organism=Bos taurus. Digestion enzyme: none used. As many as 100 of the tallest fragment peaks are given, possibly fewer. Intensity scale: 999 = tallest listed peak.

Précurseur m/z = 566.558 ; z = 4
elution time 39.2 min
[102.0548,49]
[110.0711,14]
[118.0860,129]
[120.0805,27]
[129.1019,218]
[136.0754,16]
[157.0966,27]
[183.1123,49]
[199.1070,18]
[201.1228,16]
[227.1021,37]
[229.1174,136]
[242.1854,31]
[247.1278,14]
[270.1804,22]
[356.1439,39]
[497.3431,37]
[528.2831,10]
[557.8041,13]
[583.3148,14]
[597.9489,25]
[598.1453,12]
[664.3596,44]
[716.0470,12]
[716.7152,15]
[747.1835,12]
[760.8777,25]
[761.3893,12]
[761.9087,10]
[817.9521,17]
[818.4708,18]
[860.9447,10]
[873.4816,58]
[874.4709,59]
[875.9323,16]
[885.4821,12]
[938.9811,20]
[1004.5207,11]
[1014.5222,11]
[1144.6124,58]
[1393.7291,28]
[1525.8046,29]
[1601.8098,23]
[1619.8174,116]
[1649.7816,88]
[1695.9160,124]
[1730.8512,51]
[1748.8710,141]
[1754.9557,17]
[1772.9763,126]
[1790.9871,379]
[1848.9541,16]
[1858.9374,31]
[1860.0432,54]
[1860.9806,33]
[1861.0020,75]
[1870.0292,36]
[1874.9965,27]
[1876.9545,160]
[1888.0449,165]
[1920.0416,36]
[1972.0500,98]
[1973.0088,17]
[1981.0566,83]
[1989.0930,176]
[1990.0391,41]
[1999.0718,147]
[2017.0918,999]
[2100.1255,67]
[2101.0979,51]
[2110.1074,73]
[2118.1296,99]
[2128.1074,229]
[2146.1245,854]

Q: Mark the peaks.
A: b18 at 2017.0918 | b19 at 2146.1245 | b16 at 1790.9871 | b19-H2O at 2128.1074 | a2 at 129.1019 | a18 at 1989.0930 | b17 at 1888.0449 | b18-H2O at 1999.0718 | y15-H2O at 1748.8710 | y2-H2O at 229.1174 | y1 at 118.0860 | b16-H2O at 1772.9763 | a19 at 2118.1296 | b8 at 873.4816 | a17 at 1860.0432 | imm(E) at 102.0548 | internal-PEE at 356.1439 | b5 at 497.3431 | internal-PE at 227.1021 | b17-H2O at 1870.0292 | a3 at 242.1854 | b2 at 157.0966 | imm(F) at 120.0805 | b3 at 270.1804 | internal-TP at 199.1070 | y2 at 247.1278 | b10-H2O^2+ at 557.8041 | b19^3+ at 716.0470 | y9-H2O at 1014.5222 | b9 at 1004.5207

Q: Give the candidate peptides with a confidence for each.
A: GVIKVFNDMKVRKSSTPEEV
Confidence in the match: very strong, 99%